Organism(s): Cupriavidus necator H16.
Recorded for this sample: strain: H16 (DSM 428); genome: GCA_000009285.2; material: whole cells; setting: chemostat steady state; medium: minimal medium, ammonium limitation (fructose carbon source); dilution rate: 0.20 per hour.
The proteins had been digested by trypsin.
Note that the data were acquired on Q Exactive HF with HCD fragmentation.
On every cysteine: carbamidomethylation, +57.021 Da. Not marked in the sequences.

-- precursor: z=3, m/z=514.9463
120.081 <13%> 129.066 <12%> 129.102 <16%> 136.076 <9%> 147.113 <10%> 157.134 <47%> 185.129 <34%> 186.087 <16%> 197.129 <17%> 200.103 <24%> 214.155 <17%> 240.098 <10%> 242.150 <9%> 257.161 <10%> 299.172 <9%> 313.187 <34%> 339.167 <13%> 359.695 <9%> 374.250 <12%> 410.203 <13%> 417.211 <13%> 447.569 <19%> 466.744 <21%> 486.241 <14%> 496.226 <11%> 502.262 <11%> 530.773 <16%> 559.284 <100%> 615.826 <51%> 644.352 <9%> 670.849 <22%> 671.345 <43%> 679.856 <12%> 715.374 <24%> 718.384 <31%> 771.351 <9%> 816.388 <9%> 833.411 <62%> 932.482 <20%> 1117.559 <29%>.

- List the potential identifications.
  LAQLGGAVDTNEARK - almost certain

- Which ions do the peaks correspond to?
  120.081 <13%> [n/a] 129.066 <12%> [int. GA] 129.102 <16%> [y1-H2O] 136.076 <9%> [n/a] 147.113 <10%> [y1] 157.134 <47%> [a2] 185.129 <34%> [b2] 186.087 <16%> [int. GGA] 197.129 <17%> [n/a] 200.103 <24%> [int. AQ] 214.155 <17%> [int. QL-CO] 240.098 <10%> [n/a] 242.150 <9%> [int. QL] 257.161 <10%> [n/a] 299.172 <9%> [int. QLG] 313.187 <34%> [b3] 339.167 <13%> [n/a] 359.695 <9%> [y6(2+)] 374.250 <12%> [y3] 410.203 <13%> [n/a] 417.211 <13%> [y7(2+)] 447.569 <19%> [n/a] 466.744 <21%> [y8(2+)] 486.241 <14%> [n/a] 496.226 <11%> [n/a] 502.262 <11%> [y9(2+)] 530.773 <16%> [y10(2+)] 559.284 <100%> [y11(2+)] 615.826 <51%> [y12(2+)] 644.352 <9%> [n/a] 670.849 <22%> [y13-H2O(2+)] 671.345 <43%> [y13-NH3(2+)] 679.856 <12%> [y13(2+)] 715.374 <24%> [y14(2+)] 718.384 <31%> [y6] 771.351 <9%> [n/a] 816.388 <9%> [y7-NH3] 833.411 <62%> [y7] 932.482 <20%> [y8] 1117.559 <29%> [y11].

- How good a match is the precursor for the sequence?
  The m/z should be 514.9460 in theory, so the error is +0.6 ppm.